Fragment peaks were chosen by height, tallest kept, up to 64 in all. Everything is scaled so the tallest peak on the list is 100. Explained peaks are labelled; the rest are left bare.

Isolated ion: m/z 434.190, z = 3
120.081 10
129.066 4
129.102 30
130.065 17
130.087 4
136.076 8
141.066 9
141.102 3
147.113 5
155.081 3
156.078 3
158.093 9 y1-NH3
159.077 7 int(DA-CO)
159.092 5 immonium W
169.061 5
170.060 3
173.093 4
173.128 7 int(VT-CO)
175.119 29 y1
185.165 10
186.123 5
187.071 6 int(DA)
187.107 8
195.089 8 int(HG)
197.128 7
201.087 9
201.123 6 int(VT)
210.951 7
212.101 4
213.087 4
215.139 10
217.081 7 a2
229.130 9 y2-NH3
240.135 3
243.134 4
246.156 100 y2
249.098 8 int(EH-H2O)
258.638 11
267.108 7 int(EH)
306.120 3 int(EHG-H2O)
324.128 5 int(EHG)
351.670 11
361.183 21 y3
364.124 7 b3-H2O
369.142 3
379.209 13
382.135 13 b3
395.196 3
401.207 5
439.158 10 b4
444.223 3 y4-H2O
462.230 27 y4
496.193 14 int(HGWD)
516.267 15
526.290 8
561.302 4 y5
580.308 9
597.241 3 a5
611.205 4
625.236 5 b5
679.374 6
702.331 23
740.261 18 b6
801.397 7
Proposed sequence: DEHGWDVTDAR
Probability correct: 99%
Could also be: n/a
Chemical formula: C54H77N17O21; Monoisotopic mass: 1299.5480 Da; Explained intensity: 54%; Precursor neutral mass: 1299.548 Da; Cleavage: one end was not made by the enzyme; Residues the ladder does not order: D1-H3

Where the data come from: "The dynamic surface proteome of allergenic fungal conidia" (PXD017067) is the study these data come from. Conditions of this sample: organism: Alternaria alternata; material: resting conidia. Protease: trypsin. Instrument = Q Exactive.